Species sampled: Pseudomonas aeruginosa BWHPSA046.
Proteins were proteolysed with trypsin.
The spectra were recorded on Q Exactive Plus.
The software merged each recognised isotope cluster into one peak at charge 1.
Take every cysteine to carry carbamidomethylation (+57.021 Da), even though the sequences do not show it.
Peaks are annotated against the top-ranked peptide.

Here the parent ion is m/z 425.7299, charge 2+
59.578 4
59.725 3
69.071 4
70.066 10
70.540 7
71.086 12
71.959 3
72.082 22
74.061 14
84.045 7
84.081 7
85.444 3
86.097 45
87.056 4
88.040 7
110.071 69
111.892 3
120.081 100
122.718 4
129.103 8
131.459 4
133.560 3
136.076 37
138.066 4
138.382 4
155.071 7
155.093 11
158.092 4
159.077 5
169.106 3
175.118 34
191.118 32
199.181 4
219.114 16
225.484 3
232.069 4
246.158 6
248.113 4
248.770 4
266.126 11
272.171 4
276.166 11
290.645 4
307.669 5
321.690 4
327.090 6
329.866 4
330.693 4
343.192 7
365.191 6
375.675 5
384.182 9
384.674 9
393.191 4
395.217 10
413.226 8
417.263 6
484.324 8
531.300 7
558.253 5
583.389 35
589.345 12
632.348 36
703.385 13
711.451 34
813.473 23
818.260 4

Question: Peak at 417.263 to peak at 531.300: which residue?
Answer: A gap of 114.037 fits asparagine (N), residue mass 114.043.

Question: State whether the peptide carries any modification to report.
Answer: Yes. Modification entry: carbamylation on K5.

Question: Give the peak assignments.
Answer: 175.118 = y1 | 246.158 = y2 | 417.263 = y3 | 531.300 = y4 | 632.348 = y5 | 703.385 = y6 | 219.114 = b2 | 158.092 = y1-NH3 | 307.669 = y5-H2O 2+ | 343.192 = y6-H2O 2+ | 191.118 = a2 | 74.061 = immonium T | 87.056 = immonium N | 120.081 = immonium F

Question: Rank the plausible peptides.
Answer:
1. FATNK[Carbamyl]AR [fairly high]

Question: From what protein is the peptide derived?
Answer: CaiB/BaiF CoA-transferase family protein (bbsF_1, A0A069Q988), residues 284 to 290; it is shared, with other genes numbering 7.

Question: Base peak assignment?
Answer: The identity of the m/z 120.081 peak is immonium F: the immonium ion of phenylalanine.